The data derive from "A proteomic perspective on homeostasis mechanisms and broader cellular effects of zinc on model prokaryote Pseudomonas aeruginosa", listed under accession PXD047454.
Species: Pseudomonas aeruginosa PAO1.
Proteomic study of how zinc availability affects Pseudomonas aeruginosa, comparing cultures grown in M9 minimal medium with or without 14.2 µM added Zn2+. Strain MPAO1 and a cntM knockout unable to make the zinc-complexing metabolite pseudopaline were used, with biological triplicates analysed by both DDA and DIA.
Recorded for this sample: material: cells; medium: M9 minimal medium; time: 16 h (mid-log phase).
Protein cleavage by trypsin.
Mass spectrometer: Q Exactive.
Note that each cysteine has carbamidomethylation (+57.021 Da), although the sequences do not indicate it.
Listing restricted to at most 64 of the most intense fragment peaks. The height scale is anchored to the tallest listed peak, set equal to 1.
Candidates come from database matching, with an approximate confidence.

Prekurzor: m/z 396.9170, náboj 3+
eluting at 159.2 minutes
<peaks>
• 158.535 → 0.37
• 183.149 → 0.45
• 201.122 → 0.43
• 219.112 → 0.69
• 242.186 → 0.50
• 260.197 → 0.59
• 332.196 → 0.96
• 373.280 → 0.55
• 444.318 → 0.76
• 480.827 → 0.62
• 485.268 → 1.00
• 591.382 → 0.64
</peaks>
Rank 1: KQDIIFALLK
P(correct): 0.99
Not ruled out: none
Modifications: none
Molecular formula: C57H97N13O14
Theoretical neutral mass: 1187.7278 Da
Mass error: +1.2 ppm
Share of listed intensity explained: 75%
Bonds covered: 5 of 9
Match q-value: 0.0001
Source protein: Transcription termination factor Rho (rho, Q9HTV1)
Species: Pseudomonas aeruginosa
Measured neutral mass: 1187.729 Da
Order taken from the database: K1-I4, L9-K10
Marked peaks: 219.112 -> internal FA | 242.186 -> y2-18 | 260.197 -> y2 | 332.196 -> internal IFA | 373.280 -> y3 | 444.318 -> y4 | 485.268 -> b4 | 591.382 -> y5